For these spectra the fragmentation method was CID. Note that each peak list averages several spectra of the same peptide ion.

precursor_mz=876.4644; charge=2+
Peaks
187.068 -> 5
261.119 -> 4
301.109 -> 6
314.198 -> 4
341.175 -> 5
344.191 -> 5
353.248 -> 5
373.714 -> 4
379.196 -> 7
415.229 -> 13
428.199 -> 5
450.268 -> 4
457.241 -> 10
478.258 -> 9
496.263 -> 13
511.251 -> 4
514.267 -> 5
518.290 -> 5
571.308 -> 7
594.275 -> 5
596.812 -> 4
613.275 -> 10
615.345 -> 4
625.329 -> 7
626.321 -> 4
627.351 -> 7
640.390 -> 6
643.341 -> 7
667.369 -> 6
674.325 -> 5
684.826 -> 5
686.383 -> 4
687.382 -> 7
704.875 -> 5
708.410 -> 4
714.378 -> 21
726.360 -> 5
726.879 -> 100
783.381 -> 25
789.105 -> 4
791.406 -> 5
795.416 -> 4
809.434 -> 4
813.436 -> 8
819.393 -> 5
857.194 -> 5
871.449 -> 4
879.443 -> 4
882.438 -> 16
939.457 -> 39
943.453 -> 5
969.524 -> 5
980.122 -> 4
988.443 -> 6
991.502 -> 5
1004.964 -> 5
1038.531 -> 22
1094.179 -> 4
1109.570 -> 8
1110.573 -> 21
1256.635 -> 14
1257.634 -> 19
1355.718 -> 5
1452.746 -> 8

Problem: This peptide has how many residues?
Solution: Residues: 17.

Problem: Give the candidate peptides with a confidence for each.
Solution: EGIPVFAVGVGLSTYDK (confidence 0.99)

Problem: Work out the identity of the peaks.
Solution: 187.07 = b2 | 344.19 = internal-PVF | 379.20 = b4-H2O | 415.23 = internal-PVFA | 478.26 = b5-H2O | 496.26 = b5 | 511.25 = y10-NH3²⁺ | 571.31 = internal-PVFAVG | 613.28 = y5 | 615.35 = a6 | 625.33 = b6-H2O | 626.32 = b6-H2O M+1 | 643.34 = b6 | 686.38 = a7 | 714.38 = b7 | 726.36 = y6 | 726.88 = y14²⁺ | 783.38 = y7 | 795.42 = b8-H2O | 813.44 = b8 | 882.44 = y8 | 939.46 = y9 | 969.52 = b10 | 1038.53 = y10 | 1109.57 = y11 | 1256.64 = y12 | 1257.63 = y12 M+1 | 1355.72 = y13 | 1452.75 = y14

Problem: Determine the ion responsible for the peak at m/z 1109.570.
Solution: The identity of the m/z 1109.570 peak is y11: the last 11 residues (AVGVGLSTYDK), charge 1+.

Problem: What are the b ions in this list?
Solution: b2, b5, b6, b7, b8 and b10.